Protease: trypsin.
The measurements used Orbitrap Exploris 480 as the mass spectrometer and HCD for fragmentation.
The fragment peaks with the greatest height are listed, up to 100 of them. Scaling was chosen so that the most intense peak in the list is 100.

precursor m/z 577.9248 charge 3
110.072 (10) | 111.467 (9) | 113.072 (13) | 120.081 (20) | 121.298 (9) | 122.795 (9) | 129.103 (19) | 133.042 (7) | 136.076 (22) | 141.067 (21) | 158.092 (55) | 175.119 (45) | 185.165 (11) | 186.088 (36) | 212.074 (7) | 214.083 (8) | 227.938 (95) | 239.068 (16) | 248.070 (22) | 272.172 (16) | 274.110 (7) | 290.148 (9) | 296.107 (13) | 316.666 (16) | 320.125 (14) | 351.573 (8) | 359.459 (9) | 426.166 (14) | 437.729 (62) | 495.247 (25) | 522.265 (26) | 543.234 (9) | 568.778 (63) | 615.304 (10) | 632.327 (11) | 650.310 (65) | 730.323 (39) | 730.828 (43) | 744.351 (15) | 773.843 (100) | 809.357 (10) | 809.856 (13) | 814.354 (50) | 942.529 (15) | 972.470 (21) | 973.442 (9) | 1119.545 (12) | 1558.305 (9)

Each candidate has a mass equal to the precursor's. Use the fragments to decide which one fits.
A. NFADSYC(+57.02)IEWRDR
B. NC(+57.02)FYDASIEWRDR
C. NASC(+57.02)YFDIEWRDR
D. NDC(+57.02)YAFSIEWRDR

NASC(+57.02)YFDIEWRDR, listed as C.

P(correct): 0.99
Labelled peaks: imm. F at 120.081; imm. C(cam) at 133.042; imm. Y at 136.076; a2 at 158.092; y1 at 175.119; b2 at 186.088; internal-SC(+57.02) at 248.070; y2 at 290.148; y4++ at 316.666; internal-YFD at 426.166; y6++ at 437.729; y7++ at 495.247; y8++ at 568.778; y4-NH3 at 615.304; y4 at 632.327; y9++ at 650.310; y10++ at 730.323; y10++ iso1 at 730.828; y5-NH3 at 744.351; y11++ at 773.843; y12++ at 809.357; y12++ iso1 at 809.856